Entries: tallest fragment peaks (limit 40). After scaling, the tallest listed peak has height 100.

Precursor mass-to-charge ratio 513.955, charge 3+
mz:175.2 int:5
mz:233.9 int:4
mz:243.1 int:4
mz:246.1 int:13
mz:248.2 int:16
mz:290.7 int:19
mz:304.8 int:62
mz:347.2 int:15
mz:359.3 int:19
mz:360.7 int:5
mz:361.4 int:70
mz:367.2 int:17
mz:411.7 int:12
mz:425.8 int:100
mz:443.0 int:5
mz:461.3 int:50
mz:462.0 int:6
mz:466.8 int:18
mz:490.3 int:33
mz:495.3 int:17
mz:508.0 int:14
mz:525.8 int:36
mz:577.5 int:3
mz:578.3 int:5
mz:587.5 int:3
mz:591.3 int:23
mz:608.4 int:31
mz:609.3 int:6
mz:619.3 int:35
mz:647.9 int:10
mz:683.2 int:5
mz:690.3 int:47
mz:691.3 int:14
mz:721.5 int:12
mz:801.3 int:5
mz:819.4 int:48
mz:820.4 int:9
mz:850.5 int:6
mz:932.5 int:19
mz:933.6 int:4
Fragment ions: 175.2: y1 +R | 246.1: y2 +A | 359.3: y3 +L | 490.3: y4 +M | 619.3: y5 +E | 690.3: y6 +A | 819.4: y7 +E | 932.5: y8 +L | 466.8: y8^2 | 587.5: y10^2 +QL | 367.2: b1 +(tmt)-H | 495.3: b2 +Q | 248.2: b2^2 | 608.4: b3 +L | 304.8: b3^2 | 721.5: b4 +L | 361.4: b4^2 | 850.5: b5 +E | 425.8: b5^2 | 461.3: b6^2 +A | 525.8: b7^2 +E | 647.9: b9^2 +ML | 683.2: b10^2 +A | 578.3: y10-18^2 | 591.3: b8^2 or b3-17 | 508.0: parent-18^3 | 609.3: b3 iso1 | 691.3: y6 iso1 | 820.4: y7 iso1 | 933.6: y8 iso1
Suggested sequence: (tmt)-HQLLEAEMLAR
Estimated confidence: high
Elemental formula: C64[13C]4H115N18[15N]O19S
Explained intensity: 91%
Cleavages seen: 10 of 10
From protein: Spectrin alpha chain, erythrocytic 1 (Spta1, P08032)
Location: 1647-1657
Protein's organism: Mus musculus
Observed mass: 1538.843 Da
Order not fixed by the main ion series: none

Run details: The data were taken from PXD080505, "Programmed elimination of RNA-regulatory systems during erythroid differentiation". Species listed for the study: Homo sapiens and Mus musculus. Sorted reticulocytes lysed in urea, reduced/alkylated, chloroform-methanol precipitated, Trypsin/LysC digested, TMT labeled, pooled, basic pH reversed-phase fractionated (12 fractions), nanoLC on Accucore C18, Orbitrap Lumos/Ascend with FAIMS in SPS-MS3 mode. Experimental condition: material: sorted blood reticulocytes; method: TMT multiplexed, SPS-MS3 with FAIMS; fraction: BPRP fraction 04. The proteins had been digested by trypsin. MS2 fragmentation method: CID. MS2 resolution: low (0.5 m/z tolerance).